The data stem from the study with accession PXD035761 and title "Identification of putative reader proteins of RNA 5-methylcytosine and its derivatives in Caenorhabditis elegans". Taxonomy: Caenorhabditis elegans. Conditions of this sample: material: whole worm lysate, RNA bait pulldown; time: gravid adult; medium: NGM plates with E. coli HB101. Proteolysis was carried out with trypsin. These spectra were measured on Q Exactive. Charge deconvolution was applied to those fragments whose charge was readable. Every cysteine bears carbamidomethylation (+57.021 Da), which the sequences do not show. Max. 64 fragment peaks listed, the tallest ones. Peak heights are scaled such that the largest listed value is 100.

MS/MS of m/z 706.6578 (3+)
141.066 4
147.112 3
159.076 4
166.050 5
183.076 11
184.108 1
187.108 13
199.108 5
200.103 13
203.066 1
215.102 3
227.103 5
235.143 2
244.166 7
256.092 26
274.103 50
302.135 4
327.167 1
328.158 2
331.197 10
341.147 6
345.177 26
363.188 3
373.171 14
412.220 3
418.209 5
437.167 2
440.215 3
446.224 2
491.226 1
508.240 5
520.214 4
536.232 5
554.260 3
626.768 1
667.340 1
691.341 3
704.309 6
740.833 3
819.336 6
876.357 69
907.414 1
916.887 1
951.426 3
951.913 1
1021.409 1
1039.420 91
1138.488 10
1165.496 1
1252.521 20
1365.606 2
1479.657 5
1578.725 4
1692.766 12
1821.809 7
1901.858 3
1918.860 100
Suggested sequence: AQPENVNISEESEGRDSEK (prob. 99%)
Molecular formula: C84H136N26O38 | Calculated monoisotopic mass: 2116.9509 Da | Mass error: +0.3 ppm | Matched intensity: 50% | Bonds covered: 12 of 18 | Protein's organism: Caenorhabditis elegans | Observed mass: 2116.952 Da | Termini: one end was not made by the enzyme | Order taken from the database: A1-Q2, S12-E13, G14-D16, S17-E18
Marked peaks: 147.112 (y1); 183.076 (b2-17); 200.103 (b2); 256.092 (internal-SEG-18); 274.103 (internal-SEG); 341.147 (internal-PEN); 345.177 (y3-18); 363.188 (y3); 440.215 (internal-PENV); 554.260 (internal-PENVN); 626.768 (y11^2+); 667.340 (internal-PENVNI); 691.341 (y6); 907.414 (y8); 951.426 (y17-17^2+); 1165.496 (y10); 1252.521 (y11); 1365.606 (y12); 1479.657 (y13); 1578.725 (y14); 1692.766 (y15); 1821.809 (y16); 1918.860 (y17)